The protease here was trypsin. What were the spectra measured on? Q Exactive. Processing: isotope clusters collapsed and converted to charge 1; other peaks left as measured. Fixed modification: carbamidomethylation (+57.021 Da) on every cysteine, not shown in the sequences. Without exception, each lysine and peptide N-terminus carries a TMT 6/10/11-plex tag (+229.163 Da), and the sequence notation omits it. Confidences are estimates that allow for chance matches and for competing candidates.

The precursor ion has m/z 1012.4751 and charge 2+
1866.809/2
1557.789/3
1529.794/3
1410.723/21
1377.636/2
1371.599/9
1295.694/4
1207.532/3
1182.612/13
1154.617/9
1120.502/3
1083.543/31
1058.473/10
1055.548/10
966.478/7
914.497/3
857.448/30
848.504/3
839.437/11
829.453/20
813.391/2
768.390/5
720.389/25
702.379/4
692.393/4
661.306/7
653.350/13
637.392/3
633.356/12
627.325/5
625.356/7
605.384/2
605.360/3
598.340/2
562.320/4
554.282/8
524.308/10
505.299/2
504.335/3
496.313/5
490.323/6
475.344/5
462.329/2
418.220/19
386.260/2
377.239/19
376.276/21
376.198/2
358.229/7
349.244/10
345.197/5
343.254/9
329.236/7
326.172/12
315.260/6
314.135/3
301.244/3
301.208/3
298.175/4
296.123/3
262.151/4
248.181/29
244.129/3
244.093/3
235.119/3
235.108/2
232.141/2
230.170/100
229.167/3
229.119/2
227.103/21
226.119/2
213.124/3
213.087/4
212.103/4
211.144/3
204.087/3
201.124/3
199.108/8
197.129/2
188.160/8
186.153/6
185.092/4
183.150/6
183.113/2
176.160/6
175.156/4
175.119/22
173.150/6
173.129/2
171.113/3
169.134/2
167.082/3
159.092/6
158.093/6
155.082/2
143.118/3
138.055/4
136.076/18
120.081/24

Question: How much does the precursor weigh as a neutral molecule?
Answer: Multiplying (m/z − 1.00728) by 2 gives a neutral mass of 2022.936 Da.

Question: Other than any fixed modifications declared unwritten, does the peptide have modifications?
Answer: Modifications to report: none.

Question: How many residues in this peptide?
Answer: It has 15 residues.

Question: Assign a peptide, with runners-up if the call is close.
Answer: FFEPTDMNGESFFAR
Match confidence: 99%

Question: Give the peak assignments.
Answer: 120.081 = immonium F | 158.093 = y1-NH3 | 175.119 = y1 | 230.170 = intact tag | 349.244 = a1 | 376.198 = y3-NH3 | 377.239 = b1 | 496.313 = a2 | 524.308 = b2 | 625.356 = a3 | 627.325 = y5 | 653.350 = b3 | 813.391 = y7 | 966.478 = b6 | 1058.473 = y9 | 1371.599 = y12

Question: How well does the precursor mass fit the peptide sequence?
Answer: theoretical_mz=1012.4747; error=+0.4 ppm.

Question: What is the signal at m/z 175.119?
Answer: The peak at m/z 175.119 belongs to y1, i.e. the last residue (R), charge 1+.